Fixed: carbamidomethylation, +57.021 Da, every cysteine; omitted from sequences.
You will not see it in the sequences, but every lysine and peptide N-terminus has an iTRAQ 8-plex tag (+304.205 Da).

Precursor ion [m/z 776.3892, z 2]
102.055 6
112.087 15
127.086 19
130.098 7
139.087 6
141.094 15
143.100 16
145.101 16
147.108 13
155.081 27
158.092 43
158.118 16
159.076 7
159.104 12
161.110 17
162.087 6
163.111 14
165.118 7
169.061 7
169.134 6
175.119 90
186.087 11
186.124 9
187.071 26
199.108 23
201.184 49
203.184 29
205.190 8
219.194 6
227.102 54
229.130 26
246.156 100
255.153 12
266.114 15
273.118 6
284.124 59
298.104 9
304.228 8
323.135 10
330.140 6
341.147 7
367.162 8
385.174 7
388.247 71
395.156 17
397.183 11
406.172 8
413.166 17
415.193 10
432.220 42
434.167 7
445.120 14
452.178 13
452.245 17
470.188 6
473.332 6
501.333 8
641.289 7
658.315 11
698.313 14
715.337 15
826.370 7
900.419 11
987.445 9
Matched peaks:
* 246.156 = y_2
* 175.119 = y_1
* 284.124 = internal-GPE
* 158.092 = y_1-NH3
* 432.220 = y_4
* 229.130 = y_2-NH3
* 452.245 = b_1
* 413.166 = internal-PEGE
* 715.337 = y_7
* 112.087 = Imm-R-NH3
* 266.114 = internal-GPE-H2O
* 698.313 = y_7-NH3
* 900.419 = y_9
* 658.315 = y_6
* 415.193 = y_4-NH3
* 987.445 = y_10
* 501.333 = b_2-CH4SO
* 641.289 = y_6-NH3
* 341.147 = internal-GPEG
* 826.370 = y_8-NH3
* 273.118 = internal-SGQ
* 330.140 = internal-SGQG
* 102.055 = Imm-E
Top candidate: M(ox)LSGQGPEGEAR
Match probability: 99%
Not ruled out: none
PTMs: oxidation on M1
Chemical formula: C56[13C]7H106N19[15N]O23S
Mass error: -1.7 ppm
Bonds covered: 8 of 11
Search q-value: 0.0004
Neutral mass: 1550.764 Da

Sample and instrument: The sample material stems from Rattus rattus. The proteins had been digested by trypsin. Mass spectrometer LTQ Orbitrap Velos, fragmentation HCD.